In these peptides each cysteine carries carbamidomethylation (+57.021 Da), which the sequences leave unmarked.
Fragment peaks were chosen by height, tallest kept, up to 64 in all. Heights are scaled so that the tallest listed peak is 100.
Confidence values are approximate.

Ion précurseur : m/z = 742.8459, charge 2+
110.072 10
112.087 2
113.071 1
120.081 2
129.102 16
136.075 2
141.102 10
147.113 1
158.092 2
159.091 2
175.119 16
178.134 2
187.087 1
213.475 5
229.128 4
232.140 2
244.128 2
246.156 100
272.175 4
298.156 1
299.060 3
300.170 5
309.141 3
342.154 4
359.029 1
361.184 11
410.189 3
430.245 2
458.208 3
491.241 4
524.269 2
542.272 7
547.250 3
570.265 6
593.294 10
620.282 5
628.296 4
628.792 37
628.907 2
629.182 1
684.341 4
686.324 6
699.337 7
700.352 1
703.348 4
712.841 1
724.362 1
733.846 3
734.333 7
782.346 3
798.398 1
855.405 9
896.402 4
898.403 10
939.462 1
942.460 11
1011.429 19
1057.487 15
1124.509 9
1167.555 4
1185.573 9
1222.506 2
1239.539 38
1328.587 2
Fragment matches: 175.119 (y1 +R); 246.156 (y2 +A); 361.184 (y3 +D); 547.250 (y5 +AD); 703.348 (y6 +R); 628.792 (y11 2+); 570.265 (b5); 782.346 (b7 +PD); 1124.509 (b10 +RAD); 1239.539 (b11 +D); 158.092 (y1-NH3); 229.128 (y2-NH3); 686.324 (y6-NH3); 898.403 (y8-NH3); 1222.506 (b11-NH3); 542.272 (a5); 733.846 (parent-H2O 2+); 734.333 (parent-NH3 2+); 342.154 (internal-FGH); 110.072 (imm. H); 112.087 (imm. R-NH3); 120.081 (imm. F)
Shortlist:
1. IDFGHPDRADDAR (prob. 0.99)
PTMs: none
Matched intensity: 60%
Bond coverage: 7 of 12
Protein: Uncharacterized protein (DPMN_118369, A0A9D4JLL8)
Residues: 93-105
Organism: Dreissena polymorpha
Observed mass: 1483.677 Da
Order not shown by the fragments: I1-D2, F3-H5, P6-D7, A9-D10

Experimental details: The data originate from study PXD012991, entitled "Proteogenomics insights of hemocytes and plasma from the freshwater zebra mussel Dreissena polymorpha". Origin (species): Dreissena polymorpha. The proteins had been digested by trypsin. Spectra from Q Exactive.